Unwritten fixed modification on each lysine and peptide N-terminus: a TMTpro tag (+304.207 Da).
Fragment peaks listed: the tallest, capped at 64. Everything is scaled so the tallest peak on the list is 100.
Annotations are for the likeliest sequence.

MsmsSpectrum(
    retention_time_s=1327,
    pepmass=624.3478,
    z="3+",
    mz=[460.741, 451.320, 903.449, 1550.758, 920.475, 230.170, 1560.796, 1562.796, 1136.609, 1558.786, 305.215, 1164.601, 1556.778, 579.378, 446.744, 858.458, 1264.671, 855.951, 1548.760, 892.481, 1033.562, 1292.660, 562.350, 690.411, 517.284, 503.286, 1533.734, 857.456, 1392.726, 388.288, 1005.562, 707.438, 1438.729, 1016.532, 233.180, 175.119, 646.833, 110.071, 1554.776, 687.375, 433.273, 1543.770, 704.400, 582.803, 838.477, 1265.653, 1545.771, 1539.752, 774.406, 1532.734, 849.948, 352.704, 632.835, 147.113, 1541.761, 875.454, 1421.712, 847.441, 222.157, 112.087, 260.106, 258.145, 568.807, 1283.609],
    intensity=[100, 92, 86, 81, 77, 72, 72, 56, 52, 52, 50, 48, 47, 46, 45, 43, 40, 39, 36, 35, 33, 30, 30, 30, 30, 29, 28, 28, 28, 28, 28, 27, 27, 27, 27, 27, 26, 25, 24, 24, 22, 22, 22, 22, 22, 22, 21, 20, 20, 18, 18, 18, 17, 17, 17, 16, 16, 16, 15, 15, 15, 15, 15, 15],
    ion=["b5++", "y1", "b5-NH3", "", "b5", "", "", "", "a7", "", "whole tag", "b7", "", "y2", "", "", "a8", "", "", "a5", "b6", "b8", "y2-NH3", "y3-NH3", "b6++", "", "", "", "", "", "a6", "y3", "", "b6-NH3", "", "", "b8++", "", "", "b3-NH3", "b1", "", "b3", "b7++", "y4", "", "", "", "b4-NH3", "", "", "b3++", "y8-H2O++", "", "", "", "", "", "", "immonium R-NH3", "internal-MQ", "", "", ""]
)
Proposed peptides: {"QRDSEIMQQK": 0.99}
Intensity explained: 50%
Bonds covered: 7 of 9
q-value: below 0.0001

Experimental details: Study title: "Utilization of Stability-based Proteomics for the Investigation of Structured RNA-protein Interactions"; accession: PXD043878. Material from Homo sapiens was analysed. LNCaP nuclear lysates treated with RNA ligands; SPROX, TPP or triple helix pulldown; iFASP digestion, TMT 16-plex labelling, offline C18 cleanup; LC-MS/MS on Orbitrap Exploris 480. Proteolytic enzyme: trypsin. Fragmentation was carried out by HCD, with Orbitrap Exploris 480 as the instrument.